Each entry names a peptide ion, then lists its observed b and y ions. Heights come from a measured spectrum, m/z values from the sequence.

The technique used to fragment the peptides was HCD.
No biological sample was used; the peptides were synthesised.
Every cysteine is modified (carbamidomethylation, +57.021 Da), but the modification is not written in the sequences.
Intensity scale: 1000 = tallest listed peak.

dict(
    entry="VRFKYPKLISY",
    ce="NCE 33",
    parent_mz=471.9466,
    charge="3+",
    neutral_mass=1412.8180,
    mz=[182.081, 256.177, 266.174, 269.113, 347.705, 360.718, 396.232, 403.245, 460.279, 495.281, 516.821, 531.340, 573.363, 616.879, 623.376, 694.404, 720.429, 791.456, 883.492, 919.551, 1032.635],
    y=[1000, 115, 28, 465, 362, 75, 66, 39, 254, 31, 546, 532, 384, 396, 53, 252, 255, 18, 14, 78, 51],
    label=["y1", "b2", "b4++", "y2", "b5++", "y6++", "b6++", "b3", "b7++", "y4", "b8++", "b4", "b9++", "b10++", "y5", "b5", "y6", "b6", "y7", "b7", "b8"]
)

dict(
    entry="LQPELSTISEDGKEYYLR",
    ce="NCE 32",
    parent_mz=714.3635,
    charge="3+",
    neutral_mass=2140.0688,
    mz=[175.119, 242.150, 288.203, 451.266, 464.748, 522.261, 614.330, 630.299, 686.841, 737.365, 743.372, 780.881, 837.423, 871.467, 901.944, 928.489, 950.470, 1043.516, 1172.558, 1259.590, 1372.674, 1473.722, 1560.754],
    y=[122, 490, 32, 59, 54, 23, 110, 124, 76, 91, 136, 266, 463, 26, 157, 283, 1000, 143, 141, 554, 161, 119, 144],
    label=["y1", "b2", "y2", "y3", "y7++", "y8++", "y4", "y10++", "y11++", "y12++", "y5", "y13++", "y14++", "y6", "y15++", "y7", "y16++", "y8", "y9", "y10", "y11", "y12", "y13"]
)

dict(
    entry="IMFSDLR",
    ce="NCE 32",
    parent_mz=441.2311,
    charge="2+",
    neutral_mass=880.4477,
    mz=[175.119, 245.132, 288.203, 384.689, 403.230, 490.262, 637.330, 768.371],
    y=[259, 125, 998, 6, 42, 156, 1000, 465],
    label=["y1", "b2", "y2", "y6++", "y3", "y4", "y5", "y6"]
)

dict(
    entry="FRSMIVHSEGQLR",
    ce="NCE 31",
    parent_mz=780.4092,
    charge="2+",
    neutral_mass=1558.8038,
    mz=[175.119, 304.177, 473.283, 636.811, 689.358, 734.402, 826.417, 871.461, 925.485, 1038.569, 1087.535, 1256.642, 1385.699],
    y=[1000, 328, 807, 461, 462, 367, 662, 230, 566, 314, 435, 905, 292],
    label=["y1", "b2", "y4", "b11++", "y6", "b6", "y7", "b7", "y8", "y9", "b9", "y11", "b12"]
)

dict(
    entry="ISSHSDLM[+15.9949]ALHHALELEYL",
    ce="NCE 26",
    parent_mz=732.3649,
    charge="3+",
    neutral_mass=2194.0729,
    mz=[132.102, 201.123, 295.165, 424.208, 425.214, 479.719, 512.246, 537.292, 604.790, 627.273, 666.334, 673.320, 708.838, 740.357, 765.380, 784.911, 829.901, 885.940, 886.443, 950.965, 954.470, 958.430, 987.515, 997.986, 1032.496, 1041.502, 1071.514, 1208.573, 1345.632, 1416.669, 1529.753],
    y=[112, 7, 444, 14, 21, 2, 10, 6, 7, 20, 3, 42, 65, 9, 98, 2, 369, 4, 268, 1000, 2, 10, 2, 2, 92, 8, 14, 16, 5, 3, 2],
    label=["y1", "b2", "y2", "y3", "b4", "b9++", "b5", "y4", "b11++", "b6", "y5", "b12++", "b13++", "b7", "b14++", "y13++", "b15++", "y15++", "b16++", "b17++", "y16++", "b9", "y8", "y17++", "b18++", "y18++", "b10", "b11", "b12", "b13", "b14"]
)

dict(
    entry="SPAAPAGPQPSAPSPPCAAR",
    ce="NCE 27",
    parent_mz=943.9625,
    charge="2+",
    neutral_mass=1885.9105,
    mz=[175.119, 185.092, 246.156, 256.129, 317.193, 327.166, 424.219, 495.256, 552.278, 555.772, 574.277, 649.330, 668.327, 671.329, 696.838, 732.357, 758.361, 777.389, 780.883, 816.402, 851.920, 855.414, 900.446, 926.451, 961.474, 1013.483, 1032.511, 1110.536, 1216.596, 1238.595, 1335.647, 1392.669, 1463.706, 1560.759, 1631.796, 1702.833, 1712.806],
    y=[18, 21, 11, 121, 4, 186, 15, 52, 58, 13, 15, 5, 36, 85, 66, 10, 12, 91, 1000, 198, 24, 182, 24, 64, 19, 21, 49, 280, 25, 12, 159, 127, 41, 296, 15, 16, 9],
    label=["y1", "b2", "y2", "b3", "y3", "b4", "b5", "b6", "b7", "y11++", "y5", "b8", "y13++", "y6", "y14++", "y15++", "y7", "b9", "y16++", "y17++", "y18++", "y8", "y19++", "y9", "b11", "y10", "b12", "y11", "b14", "y12", "y13", "y14", "y15", "y16", "y17", "y18", "b19"]
)

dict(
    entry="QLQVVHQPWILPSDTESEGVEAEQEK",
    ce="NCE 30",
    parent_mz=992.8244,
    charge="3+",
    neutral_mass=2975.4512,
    mz=[147.113, 242.150, 276.155, 370.208, 404.214, 465.761, 533.257, 558.801, 604.294, 615.343, 705.404, 733.336, 817.855, 832.405, 833.463, 874.397, 889.426, 1018.469, 1105.501, 1116.595, 1229.679, 1234.543, 1335.591, 1342.763, 1450.618, 1537.650, 1634.703],
    y=[78, 251, 96, 111, 136, 122, 235, 306, 471, 226, 240, 558, 1000, 124, 719, 295, 797, 331, 648, 381, 547, 270, 317, 614, 78, 108, 472],
    label=["y1", "b2", "y2", "b3", "y3", "b8++", "y4", "b9++", "y5", "b10++", "b6", "y6", "y15++", "y7", "b7", "y16++", "y8", "y9", "y10", "b9", "b10", "y11", "y12", "b11", "y13", "y14", "y15"]
)